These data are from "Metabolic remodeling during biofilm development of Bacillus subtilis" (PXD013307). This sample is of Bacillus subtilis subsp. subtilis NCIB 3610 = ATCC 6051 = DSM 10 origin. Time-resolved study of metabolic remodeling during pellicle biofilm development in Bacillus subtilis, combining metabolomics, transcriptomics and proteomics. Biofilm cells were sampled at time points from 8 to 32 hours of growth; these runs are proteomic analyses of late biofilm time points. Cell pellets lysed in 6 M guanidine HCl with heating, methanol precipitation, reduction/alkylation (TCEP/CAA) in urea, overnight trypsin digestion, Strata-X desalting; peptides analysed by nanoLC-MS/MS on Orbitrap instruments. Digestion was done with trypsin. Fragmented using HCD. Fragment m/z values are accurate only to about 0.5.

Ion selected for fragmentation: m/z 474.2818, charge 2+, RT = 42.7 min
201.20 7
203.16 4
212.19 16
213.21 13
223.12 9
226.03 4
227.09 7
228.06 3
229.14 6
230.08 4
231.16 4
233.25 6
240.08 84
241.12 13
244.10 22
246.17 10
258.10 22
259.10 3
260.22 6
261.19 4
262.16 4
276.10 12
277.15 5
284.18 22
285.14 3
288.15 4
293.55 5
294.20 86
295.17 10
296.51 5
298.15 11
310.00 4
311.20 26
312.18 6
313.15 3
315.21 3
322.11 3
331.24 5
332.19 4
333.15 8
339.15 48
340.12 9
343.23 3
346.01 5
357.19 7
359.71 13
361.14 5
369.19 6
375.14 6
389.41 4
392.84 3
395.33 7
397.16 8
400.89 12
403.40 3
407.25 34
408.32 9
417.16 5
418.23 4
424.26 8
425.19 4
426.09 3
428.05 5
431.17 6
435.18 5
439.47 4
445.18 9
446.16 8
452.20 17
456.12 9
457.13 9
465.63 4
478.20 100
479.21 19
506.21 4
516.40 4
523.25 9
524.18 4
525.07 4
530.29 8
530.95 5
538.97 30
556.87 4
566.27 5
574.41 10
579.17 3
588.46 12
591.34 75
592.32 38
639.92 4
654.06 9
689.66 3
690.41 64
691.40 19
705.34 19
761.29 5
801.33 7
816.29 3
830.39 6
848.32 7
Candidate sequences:
- EQVIAIFK	99%
Modified residues: none
Formula: C45H74N10O12
Theoretical neutral mass: 946.5488 Da
Precursor mass error: +0.3 ppm
Intensity explained: 52%
Bond coverage: 5 of 7
Protein: DNA polymerase I (polA, O34996)
Species: Bacillus subtilis
Observed mass: 946.549 Da
Order not fixed by the main ion series: E1-Q2, F7-K8
Identified fragments: y4+ = 478.20; y2+ = 294.20; b2-H2O+ or y4++ = 240.08; y5+ = 591.34; y6+ = 690.41; b3-H2O+ = 339.15; y5+ isotope = 592.32; y3+ = 407.25; b2+ = 258.10; y4+ isotope = 479.21; y6+ isotope = 691.40; b4-H2O+ = 452.20; y2-H2O+ = 276.10; y3+ isotope = 408.32; b5-H2O+ = 523.25; b3+ = 357.19